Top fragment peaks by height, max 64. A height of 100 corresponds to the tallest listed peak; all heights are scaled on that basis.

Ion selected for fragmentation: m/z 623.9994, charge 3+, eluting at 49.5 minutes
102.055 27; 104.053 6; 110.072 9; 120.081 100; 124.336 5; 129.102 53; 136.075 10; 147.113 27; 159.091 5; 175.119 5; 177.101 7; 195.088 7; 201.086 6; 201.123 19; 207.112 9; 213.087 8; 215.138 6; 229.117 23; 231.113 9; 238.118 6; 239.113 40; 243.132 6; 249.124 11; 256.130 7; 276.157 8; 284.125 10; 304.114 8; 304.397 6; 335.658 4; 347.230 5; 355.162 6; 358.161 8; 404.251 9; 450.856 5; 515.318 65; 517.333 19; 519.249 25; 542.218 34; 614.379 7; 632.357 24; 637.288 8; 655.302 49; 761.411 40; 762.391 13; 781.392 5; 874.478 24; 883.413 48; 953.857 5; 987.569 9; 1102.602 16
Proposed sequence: THSTDILDLLEDLKEK
Confidence: toss-up
Not ruled out: THSTDILDLLEDIKEK - toss-up
Measured neutral mass: 1868.976 Da
Fragment annotation (first sequence): {"Imm-E": 102.055, "Imm-H": 110.072, "y1-H2O": 129.102, "y1": 147.113, "internal DI-CO": 201.123, "internal LE-CO": 215.138, "internal DI": 229.117, "b2": 239.113, "internal LE": 243.132, "y2": 276.157, "internal STD": 304.114, "internal LED": 358.161, "y3": 404.251, "y4": 517.333, "b5": 542.218, "y5": 632.357, "b6-H2O": 637.288, "b6": 655.302, "y6": 761.411, "y7": 874.478, "b8": 883.413, "y8": 987.569, "y9": 1102.602}

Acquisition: The biological source of the sample is Prorocentrum donghaiense. The protein sample was treated with trypsin for digestion. For these measurements the instrument was Q Exactive HF and fragmentation was done by HCD.